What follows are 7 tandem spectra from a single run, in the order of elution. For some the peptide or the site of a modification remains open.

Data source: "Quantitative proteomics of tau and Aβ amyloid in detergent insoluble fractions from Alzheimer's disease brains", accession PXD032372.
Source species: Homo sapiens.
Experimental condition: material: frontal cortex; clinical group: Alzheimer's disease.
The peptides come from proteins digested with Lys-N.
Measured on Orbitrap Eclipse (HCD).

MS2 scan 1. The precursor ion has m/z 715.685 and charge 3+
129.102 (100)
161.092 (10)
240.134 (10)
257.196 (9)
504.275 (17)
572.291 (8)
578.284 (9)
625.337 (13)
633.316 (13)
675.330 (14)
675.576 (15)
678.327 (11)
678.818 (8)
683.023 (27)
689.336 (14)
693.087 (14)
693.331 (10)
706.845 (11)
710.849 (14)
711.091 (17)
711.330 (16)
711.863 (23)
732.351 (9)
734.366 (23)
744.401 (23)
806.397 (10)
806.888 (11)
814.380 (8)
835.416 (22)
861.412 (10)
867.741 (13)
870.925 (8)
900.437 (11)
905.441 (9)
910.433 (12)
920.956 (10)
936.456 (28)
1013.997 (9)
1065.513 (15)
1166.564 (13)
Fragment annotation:
- 1013.997: b16(2+)
Interpretation: KFDKDHDVMLFLKMYDP picked at isotope +3, about even, 55%

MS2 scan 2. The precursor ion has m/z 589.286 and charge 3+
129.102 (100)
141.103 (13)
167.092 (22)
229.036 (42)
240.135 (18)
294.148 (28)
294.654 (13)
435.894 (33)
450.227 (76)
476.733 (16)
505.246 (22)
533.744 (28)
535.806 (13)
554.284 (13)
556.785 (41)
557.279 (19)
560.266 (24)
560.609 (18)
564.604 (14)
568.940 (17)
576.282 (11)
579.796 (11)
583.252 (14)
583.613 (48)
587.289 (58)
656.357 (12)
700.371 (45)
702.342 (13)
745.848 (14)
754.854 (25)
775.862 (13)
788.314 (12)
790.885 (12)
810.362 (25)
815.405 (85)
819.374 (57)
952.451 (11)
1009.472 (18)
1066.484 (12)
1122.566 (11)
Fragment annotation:
- 450.227: y4
- 587.289: y5
- 294.148: y5(2+)
- 700.371: y6
- 815.405: y7
- 1009.472: y8
- 505.246: y8(2+)
- 1122.566: y9
- 754.854: y12(2+)
- 819.374: y13(2+)
- 1066.484: b8
- 533.744: b8(2+)
- 702.342: b11(2+)
- 745.848: y12-H2O(2+)
- 810.362: y13-H2O(2+)
- 240.135: b2-H2O
- 583.613: prec-NH3(3+)
Interpretation: KEEQELH(+57.02)DIHSTRS, more likely than not, 65%

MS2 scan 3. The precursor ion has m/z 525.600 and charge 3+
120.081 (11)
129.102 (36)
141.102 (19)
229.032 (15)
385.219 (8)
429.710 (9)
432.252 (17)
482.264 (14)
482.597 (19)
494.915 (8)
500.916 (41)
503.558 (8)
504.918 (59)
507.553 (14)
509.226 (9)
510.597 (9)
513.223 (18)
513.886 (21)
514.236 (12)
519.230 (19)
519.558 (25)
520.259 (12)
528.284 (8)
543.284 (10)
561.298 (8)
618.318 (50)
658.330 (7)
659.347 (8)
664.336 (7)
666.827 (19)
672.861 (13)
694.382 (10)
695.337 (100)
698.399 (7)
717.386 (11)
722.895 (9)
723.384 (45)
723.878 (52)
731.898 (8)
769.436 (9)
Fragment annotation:
- 432.252: y4
- 561.298: y5
- 618.318: y6
- 717.386: y7
- 666.827: y13(2+)
- 695.337: y14(2+)
- 429.710: b8(2+)
- 543.284: y5-H2O
Interpretation: (+57.02)-KGGSRGEEVGELSRG, less likely, 25%; KGGSRGE(+57.02)EVGELSRG, less likely, 5%; KGGSRGEE(+57.02)VGELSRG, less likely, 5%

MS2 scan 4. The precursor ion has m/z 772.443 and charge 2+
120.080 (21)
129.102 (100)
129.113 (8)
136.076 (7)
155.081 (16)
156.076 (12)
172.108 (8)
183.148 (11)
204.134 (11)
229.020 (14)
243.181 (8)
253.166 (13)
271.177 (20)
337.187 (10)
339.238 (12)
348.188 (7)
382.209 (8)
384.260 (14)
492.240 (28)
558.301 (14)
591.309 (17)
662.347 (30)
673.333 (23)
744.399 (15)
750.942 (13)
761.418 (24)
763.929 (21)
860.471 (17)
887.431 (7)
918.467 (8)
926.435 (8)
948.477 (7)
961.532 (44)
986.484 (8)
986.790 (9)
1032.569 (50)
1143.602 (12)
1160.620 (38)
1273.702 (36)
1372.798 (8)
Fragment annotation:
- 204.134: y2
- 348.188: y4
- 492.240: y6
- 591.309: y7
- 662.347: y8
- 761.418: y9
- 961.532: y11
- 1032.569: y12
- 1160.620: y13
- 1273.702: y14
- 172.108: b1
- 271.177: b2
- 384.260: b3
- 1143.602: y13-NH3
- 253.166: b2-H2O
- 243.181: a2
- 763.929: prec-NH3(2+)
Interpretation: (+43.01)-KVLQATVVAVGSGSKG, highly likely, 85%
PTMs: carbamylation on the N-terminus
Matched intensity: 52%
Bond coverage: 11 of 15
Protein: 10 kDa heat shock protein, mitochondrial (HSPE1, P61604)
Residues: 40-55

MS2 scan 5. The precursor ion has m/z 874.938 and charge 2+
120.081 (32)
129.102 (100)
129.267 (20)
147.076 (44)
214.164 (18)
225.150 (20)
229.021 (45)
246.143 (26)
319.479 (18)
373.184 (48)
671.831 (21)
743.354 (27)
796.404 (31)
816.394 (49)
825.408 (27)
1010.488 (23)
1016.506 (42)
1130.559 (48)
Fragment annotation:
- 147.076: y1
- 246.143: y2
- 816.394: b7
- 1016.506: b9
- 1130.559: b10
- 743.354: b13-NH3(2+)
- 373.184: internal PQF
- 120.081: Imm-F
Interpretation: KAMDQEITVNPQFVQ picked at isotope +1, highly likely, 90%
PTMs: none
Matched intensity: 50%
Bond coverage: 5 of 14
Protein: COP9 signalosome complex subunit 3 (COPS3, Q9UNS2)
Residues: 391-405

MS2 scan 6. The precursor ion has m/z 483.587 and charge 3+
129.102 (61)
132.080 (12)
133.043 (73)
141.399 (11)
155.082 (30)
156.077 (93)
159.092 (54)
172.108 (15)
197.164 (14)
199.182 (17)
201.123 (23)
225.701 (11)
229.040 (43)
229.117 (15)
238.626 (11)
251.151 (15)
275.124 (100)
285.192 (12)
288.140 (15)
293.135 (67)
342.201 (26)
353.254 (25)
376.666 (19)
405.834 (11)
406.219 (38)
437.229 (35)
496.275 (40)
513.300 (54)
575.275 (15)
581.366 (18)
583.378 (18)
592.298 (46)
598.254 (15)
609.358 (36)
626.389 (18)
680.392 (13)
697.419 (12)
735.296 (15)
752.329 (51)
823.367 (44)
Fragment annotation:
- 156.077: y1
- 293.135: y2
- 406.219: y3
- 592.298: y4
- 752.329: y5
- 376.666: y5(2+)
- 823.367: y6
- 172.108: b1
- 285.192: b2
- 513.300: b4
- 626.389: b5
- 697.419: b6
- 275.124: y2-H2O
- 496.275: b4-NH3
- 609.358: b5-NH3
- 680.392: b6-NH3
- 201.123: internal LD-CO
- 229.117: internal LD
- 251.151: internal IH
- 342.201: internal LLD
- 437.229: internal WIH
- 133.043: Imm-C(cam)
- 159.092: Imm-W
Interpretation: (+43.01)-KLLDIAC(+57.02)WIHH, highly likely, 90%
PTMs: carbamylation on the N-terminus and carbamidomethylation on C7
Matched intensity: 73%
Bond coverage: 9 of 10
Protein: Cathepsin D (CTSD, P07339)
Residues: 111-121

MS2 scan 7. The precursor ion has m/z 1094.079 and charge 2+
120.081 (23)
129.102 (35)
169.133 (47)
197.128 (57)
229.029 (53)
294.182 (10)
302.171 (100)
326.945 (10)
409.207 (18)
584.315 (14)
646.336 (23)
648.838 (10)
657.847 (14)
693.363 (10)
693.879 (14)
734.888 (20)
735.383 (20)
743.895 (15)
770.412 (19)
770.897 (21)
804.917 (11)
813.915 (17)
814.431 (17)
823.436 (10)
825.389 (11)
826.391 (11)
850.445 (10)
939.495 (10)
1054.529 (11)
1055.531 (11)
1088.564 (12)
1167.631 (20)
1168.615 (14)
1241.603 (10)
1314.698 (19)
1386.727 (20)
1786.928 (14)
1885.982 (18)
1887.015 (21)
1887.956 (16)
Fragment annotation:
- 302.171: y3
- 646.336: b6
- 1054.529: b10
- 1167.631: b11
- 584.315: b11(2+)
- 1314.698: b12
- 657.847: b12(2+)
- 693.363: b13(2+)
- 743.895: b14(2+)
- 1786.928: b18
- 1885.982: b19
- 648.838: b12-H2O(2+)
- 734.888: b14-H2O(2+)
- 735.383: b14-NH3(2+)
- 770.412: b15-H2O(2+)
- 770.897: b15-NH3(2+)
- 813.915: b16-H2O(2+)
- 169.133: internal PV-CO
- 197.128: internal PV
- 294.182: internal PPV
- 409.207: internal PPVD
- 120.081: Imm-F
- 1055.531: b10 13C
Interpretation: KTIDTSPPVDLFATASAAVPVS, highly likely, 90%
PTMs: none
Matched intensity: 65%
Bond coverage: 8 of 21
Protein: Clathrin coat assembly protein AP180 (SNAP91, O60641)
Residues: 320-341